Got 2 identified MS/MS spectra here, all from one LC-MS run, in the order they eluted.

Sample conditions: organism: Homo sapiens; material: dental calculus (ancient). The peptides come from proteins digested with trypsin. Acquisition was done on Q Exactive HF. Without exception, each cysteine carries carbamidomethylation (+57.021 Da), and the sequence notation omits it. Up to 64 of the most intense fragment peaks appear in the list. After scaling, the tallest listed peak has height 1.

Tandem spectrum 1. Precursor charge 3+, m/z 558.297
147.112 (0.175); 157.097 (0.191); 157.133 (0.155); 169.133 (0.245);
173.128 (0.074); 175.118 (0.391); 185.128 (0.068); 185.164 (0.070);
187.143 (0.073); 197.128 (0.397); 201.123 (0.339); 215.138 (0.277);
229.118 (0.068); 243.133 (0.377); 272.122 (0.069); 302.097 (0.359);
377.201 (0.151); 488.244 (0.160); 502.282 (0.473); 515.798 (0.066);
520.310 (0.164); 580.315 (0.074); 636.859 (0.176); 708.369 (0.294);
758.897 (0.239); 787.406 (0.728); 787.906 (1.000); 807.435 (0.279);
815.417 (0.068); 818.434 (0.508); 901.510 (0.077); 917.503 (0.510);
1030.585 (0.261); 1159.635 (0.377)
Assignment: VGDEIEIVGIRDTQ[+0.9840]K
Reliability: highly likely, 95%
Other contenders: none
Identified fragments: y1 = 147.112 | b2 = 157.097 | b3 = 272.122 | internal-GDE = 302.097 | y3 = 377.201 | y9++ = 515.798 | y10++ = 580.315 | y11++ = 636.859 | y13++ = 758.897 | y14++ = 787.406 | y14++ iso1 = 787.906 | y7 = 818.434 | y8 = 917.503 | y9 = 1030.585 | y10 = 1159.635

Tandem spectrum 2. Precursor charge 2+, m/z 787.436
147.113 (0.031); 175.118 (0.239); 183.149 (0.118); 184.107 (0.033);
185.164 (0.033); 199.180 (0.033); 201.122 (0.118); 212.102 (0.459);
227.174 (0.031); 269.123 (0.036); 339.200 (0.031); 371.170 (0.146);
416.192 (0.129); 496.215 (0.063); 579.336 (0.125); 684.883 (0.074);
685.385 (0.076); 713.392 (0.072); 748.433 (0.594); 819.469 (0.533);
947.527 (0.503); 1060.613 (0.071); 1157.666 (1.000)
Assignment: FGPNPIQAPYLVTR with an M+1 precursor
Reliability: almost certain, 99%
Other contenders: none
Identified fragments: y1 = 175.118 | internal-PN-CO = 184.107 | internal-VT = 201.122 | internal-PN = 212.102 | internal-GPN = 269.123 | internal-PIQ = 339.200 | b4 = 416.192 | b5-NH3 = 496.215 | y10++ = 579.336 | y12++ = 684.883 | y12++ iso1 = 685.385 | y13++ = 713.392 | y6 = 748.433 | y7 = 819.469 | y8 = 947.527 | y9 = 1060.613 | y10 = 1157.666